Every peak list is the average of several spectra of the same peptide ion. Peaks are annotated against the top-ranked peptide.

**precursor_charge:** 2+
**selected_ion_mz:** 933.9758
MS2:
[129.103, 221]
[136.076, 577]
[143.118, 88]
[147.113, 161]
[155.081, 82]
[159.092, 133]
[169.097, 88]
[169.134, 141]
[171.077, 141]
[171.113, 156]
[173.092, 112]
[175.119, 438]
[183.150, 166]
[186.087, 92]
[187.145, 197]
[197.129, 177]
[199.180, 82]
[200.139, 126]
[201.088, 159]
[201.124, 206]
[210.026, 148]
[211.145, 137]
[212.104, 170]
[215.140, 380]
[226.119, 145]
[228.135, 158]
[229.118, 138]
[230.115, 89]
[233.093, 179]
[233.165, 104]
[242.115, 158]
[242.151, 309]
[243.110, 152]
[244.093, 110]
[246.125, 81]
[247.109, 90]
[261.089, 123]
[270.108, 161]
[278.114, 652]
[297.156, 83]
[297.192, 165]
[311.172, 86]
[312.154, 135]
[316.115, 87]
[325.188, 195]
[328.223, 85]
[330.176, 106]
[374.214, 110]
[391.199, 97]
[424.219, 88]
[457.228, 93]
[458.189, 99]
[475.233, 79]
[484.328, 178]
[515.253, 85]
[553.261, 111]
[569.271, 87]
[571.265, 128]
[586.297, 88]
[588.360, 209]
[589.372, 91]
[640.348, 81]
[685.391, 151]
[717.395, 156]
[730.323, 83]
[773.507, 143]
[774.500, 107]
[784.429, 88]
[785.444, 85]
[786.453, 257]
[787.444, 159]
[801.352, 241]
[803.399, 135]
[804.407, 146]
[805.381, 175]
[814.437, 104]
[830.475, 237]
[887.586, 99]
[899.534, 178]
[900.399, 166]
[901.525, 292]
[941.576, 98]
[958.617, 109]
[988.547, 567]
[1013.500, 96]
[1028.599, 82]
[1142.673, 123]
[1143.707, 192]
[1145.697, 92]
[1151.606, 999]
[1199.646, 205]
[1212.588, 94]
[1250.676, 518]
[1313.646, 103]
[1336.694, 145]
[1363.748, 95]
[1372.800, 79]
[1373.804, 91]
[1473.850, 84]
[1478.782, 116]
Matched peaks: 175.119 (y(1) +R) | 374.214 (y(3) +AQ) | 588.360 (y(5) +TL) | 717.395 (y(6) +E) | 830.475 (y(7) +L) | 901.525 (y(8) +A) | 988.547 (y(9) +S) | 1151.606 (y(10) +Y) | 1250.676 (y(11) +V) | 1363.748 (y(12) +I) | 1478.782 (y(13) +S(+27.99)) | 804.407 (y(14) 2+ +E) | 171.077 (b(2)-H2O) | 242.115 (b(3)-H2O) | 316.115 (int AES(+27.99)) | 457.228 (int ES(+27.99)IV) | 136.076 (imm Y) | 589.372 (y(5) 13C)
Suggested sequence: STAES(+27.99)IVYSALETLAQR
Assignment confidence: very likely
Modifications: formylation on S5; Chemical formula: C80H131N21O30; Intensity explained: 31%; Bond coverage: 12 of 16; Source protein: Small ribosomal subunit protein uS7 (rpsG, P02359); Organism: Escherichia coli

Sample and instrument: The material is from Escherichia coli. Fragment ions were generated by HCD.